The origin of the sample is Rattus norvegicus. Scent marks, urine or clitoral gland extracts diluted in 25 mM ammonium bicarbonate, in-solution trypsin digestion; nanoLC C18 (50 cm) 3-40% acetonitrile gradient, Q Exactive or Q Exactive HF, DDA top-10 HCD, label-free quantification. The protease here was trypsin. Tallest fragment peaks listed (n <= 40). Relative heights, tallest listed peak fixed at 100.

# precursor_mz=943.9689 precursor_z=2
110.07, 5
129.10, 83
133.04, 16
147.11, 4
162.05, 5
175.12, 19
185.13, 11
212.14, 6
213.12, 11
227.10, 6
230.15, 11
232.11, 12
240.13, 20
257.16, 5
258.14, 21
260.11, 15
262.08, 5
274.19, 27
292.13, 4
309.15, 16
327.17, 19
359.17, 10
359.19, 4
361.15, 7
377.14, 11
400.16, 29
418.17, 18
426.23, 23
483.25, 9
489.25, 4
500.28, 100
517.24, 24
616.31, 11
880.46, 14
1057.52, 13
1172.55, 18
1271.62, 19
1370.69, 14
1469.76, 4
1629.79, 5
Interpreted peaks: 175.12 (y1), 274.19 (y2), 500.28 (y4), 1057.52 (y9), 1172.55 (y10), 1271.62 (y11), 1370.69 (y12), 1469.76 (y13), 1629.79 (y14), 258.14 (b2), 418.17 (b3), 517.24 (b4), 616.31 (b5), 257.16 (y2-17), 483.25 (y4-17), 240.13 (b2-18), 400.16 (b3-18), 129.10 (a1), 230.15 (a2), 489.25 (a4), 227.10 (int. PE), 232.11 (int. C[Carbamidomethyl]V-28), 260.11 (int. C[Carbamidomethyl]V), 262.08 (int. TC[Carbamidomethyl]), 359.17 (int. C[Carbamidomethyl]VV), 361.15 (int. TC[Carbamidomethyl]V), 133.04 (immonium C(cam))
Call: [Carbamidomethyl]-VTC[Carbamidomethyl]VVVDISQNDPEVR
Posterior probability: 0.70
Observed mass: 1885.923 Da